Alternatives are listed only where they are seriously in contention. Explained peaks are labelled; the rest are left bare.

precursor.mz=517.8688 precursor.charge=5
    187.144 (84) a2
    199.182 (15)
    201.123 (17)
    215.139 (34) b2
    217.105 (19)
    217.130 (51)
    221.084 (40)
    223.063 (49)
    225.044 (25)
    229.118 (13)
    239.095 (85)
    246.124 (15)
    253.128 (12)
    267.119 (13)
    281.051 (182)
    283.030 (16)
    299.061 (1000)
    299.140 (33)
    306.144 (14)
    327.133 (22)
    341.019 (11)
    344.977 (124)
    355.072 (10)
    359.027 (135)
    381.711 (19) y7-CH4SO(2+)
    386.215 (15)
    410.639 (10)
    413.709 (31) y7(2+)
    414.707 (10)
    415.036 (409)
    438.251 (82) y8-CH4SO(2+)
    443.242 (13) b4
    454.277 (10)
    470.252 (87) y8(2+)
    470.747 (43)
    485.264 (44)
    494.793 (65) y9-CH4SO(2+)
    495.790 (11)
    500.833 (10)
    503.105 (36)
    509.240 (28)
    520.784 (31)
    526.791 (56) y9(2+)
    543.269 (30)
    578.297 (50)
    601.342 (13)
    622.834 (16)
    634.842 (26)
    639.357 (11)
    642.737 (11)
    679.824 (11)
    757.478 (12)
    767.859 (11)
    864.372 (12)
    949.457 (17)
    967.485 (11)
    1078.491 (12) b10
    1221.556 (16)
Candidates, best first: {"TIIDKSSEM[Oxidation]GIENVILGM[Oxidation]PHRGR": "90%"}
Modified residues: oxidation on M9 and oxidation on M18; Formula: C108H185N33O36S2; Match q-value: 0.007; Source protein: 2-oxoglutarate dehydrogenase-like, mitochondrial (Ogdhl, E9Q7L0); Protein's organism: Mus musculus; Measured neutral mass: 2584.308 Da; Residues whose order the peaks leave open: T1-I2, I3-D4, K5-G10, I11-V14, G17-R23

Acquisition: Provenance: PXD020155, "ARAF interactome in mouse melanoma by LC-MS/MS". The biological material was derived from Mus musculus. Sample conditions: strain: NRAS-mutated mouse melanoma cells; material: cultured melanoma cells; medium: HAM F-12 with 10% fetal bovine serum; extract: anti-ARAF immunoprecipitation, on-bead tryptic digest. The peptides result from digestion with trypsin. Spectra from Q Exactive HF-X, fragmentation method HCD.